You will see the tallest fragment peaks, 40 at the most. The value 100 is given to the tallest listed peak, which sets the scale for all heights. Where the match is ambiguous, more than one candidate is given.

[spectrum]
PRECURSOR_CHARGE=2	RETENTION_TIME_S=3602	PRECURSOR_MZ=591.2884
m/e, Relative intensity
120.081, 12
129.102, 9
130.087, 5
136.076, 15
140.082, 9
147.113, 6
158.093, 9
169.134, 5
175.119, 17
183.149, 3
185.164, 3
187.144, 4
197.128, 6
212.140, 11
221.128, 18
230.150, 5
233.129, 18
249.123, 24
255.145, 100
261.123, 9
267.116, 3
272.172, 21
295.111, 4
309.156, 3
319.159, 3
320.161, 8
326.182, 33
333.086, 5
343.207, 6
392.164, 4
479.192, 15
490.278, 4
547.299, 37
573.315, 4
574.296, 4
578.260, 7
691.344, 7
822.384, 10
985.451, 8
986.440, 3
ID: VPYMLVC(+57.02)GDK, high, 99%
Formula: C52H84N12O15S2 | Calculated mass: 1180.5621 Da | Precursor error: +0.2 ppm | Share of listed intensity explained: 20% | Bonds covered: 7 of 9 | Order not fixed by the main ion series: V1-P2, G8-D9
Assignments: y1-H2O (129.102), y1-NH3 (130.087), Y immonium (136.076), y1 (147.113), a2 (169.134), b2 (197.128), y3 (319.159), y4 (479.192), y5 (578.260), y6 (691.344), y7 (822.384), y8 (985.451)

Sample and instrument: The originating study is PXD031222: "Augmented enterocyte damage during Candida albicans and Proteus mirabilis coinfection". Species listed for the study: Candida albicans and Proteus mirabilis HI4320. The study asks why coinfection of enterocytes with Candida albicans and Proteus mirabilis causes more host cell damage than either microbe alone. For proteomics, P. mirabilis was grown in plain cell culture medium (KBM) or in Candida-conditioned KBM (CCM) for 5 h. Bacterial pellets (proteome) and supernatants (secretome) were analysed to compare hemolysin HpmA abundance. Conditions of this sample: strain: HI4320; medium: KBM cell culture medium; treatment: none (unconditioned medium); time: 5 h. Protease: trypsin. The measurements were made on Q Exactive HF.